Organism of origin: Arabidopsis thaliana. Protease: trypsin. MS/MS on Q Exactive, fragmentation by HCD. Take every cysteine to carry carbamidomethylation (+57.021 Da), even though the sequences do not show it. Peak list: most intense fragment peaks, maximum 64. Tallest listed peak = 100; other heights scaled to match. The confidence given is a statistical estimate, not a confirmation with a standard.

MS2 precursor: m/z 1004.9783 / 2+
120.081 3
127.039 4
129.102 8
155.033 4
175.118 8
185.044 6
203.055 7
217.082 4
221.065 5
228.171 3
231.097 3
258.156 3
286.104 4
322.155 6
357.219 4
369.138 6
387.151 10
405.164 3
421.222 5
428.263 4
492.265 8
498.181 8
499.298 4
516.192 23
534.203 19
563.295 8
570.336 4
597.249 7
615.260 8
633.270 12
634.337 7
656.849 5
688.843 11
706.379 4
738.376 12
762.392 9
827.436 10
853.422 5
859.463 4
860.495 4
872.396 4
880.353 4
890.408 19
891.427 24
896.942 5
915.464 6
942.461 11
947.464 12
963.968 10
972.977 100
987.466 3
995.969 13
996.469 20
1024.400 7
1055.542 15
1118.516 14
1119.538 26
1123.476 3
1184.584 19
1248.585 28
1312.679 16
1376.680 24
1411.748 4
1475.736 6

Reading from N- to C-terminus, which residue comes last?
R, that is, arginine.

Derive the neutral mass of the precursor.
2007.942 Da, from (m/z − 1.00728) × 2.

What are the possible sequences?
1. DTSTEVKELDEQAAAVM(ox)R (99%)

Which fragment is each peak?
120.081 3 ?
127.039 4 ?
129.102 8 ?
155.033 4 ?
175.118 8 y1
185.044 6 ?
203.055 7 ?
217.082 4 b2
221.065 5 ?
228.171 3 internal-VK
231.097 3 internal-TE
258.156 3 y2-CH4SO
286.104 4 b3-H2O
322.155 6 y2
357.219 4 ?
369.138 6 ?
387.151 10 b4-H2O
405.164 3 b4
421.222 5 y3
428.263 4 y4-CH4SO
492.265 8 y4
498.181 8 ?
499.298 4 y5-CH4SO
516.192 23 b5-H2O
534.203 19 b5
563.295 8 y5
570.336 4 y6-CH4SO
597.249 7 ?
615.260 8 b6-H2O
633.270 12 b6
634.337 7 y6
656.849 5 y12-CH4SO++
688.843 11 y12++
706.379 4 y13-CH4SO++
738.376 12 y13++
762.392 9 y7
827.436 10 y8-CH4SO
853.422 5 y15++
859.463 4 ?
860.495 4 ?
872.396 4 b8-H2O
880.353 4 ?
890.408 19 b8
891.427 24 y8
896.942 5 y16++
915.464 6 y17-CH4SO++
942.461 11 y9-CH4SO
947.464 12 y17++
963.968 10 ?
972.977 100 precursor-CH4SO++
987.466 3 ?
995.969 13 precursor-H2O++
996.469 20 precursor-NH3++
1024.400 7 ?
1055.542 15 y10-CH4SO
1118.516 14 b10
1119.538 26 y10
1123.476 3 ?
1184.584 19 y11-CH4SO
1248.585 28 y11
1312.679 16 y12-CH4SO
1376.680 24 y12
1411.748 4 y13-CH4SO
1475.736 6 y13

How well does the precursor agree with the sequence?
Computed m/z 1004.9782, giving +0.1 ppm error.